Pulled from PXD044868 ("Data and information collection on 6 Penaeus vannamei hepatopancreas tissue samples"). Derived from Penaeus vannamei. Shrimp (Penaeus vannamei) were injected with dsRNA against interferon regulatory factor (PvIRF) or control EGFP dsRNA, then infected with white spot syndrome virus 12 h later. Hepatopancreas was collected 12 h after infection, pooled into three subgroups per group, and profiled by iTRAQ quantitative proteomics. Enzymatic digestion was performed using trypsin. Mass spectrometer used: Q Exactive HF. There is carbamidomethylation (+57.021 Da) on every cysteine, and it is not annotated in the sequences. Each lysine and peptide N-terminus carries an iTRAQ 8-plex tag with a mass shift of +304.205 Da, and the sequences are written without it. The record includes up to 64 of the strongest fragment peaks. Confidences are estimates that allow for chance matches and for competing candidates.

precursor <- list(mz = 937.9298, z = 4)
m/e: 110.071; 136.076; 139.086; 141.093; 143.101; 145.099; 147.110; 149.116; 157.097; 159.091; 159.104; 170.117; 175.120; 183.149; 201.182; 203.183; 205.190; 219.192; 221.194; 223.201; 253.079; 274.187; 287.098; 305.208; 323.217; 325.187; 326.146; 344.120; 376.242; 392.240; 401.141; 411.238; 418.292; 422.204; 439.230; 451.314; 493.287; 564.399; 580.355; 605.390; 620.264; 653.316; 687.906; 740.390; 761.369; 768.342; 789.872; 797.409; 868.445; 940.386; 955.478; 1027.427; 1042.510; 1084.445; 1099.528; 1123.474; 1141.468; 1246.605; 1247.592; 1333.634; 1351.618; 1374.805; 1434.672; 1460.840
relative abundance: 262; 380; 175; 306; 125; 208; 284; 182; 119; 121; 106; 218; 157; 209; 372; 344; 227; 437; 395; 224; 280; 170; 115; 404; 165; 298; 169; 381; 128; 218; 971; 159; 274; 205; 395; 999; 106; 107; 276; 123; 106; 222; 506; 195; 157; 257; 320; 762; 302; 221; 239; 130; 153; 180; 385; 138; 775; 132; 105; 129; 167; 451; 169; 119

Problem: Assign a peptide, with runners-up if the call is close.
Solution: STCN(+0.98)GDSGGPLNLNGMTYGITSFGSSAGCEK - 98%

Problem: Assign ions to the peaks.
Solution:
ion	m/z
y1	451.314
y2	580.355
y3	740.390
y4	797.409
y5	868.445
y6	955.478
y7	1042.510
y8	1099.528
y9	1246.605
y10	1333.634
y11	1434.672
b1	392.240
b2	493.287
b3	653.316
b4	768.342
b6	940.386
b7	1027.427
b8	1084.445
b9	1141.468
b11	1351.618
y21-NH3++	1247.592
b9-H2O	1123.474
PLN internal	325.187
Y immonium	136.076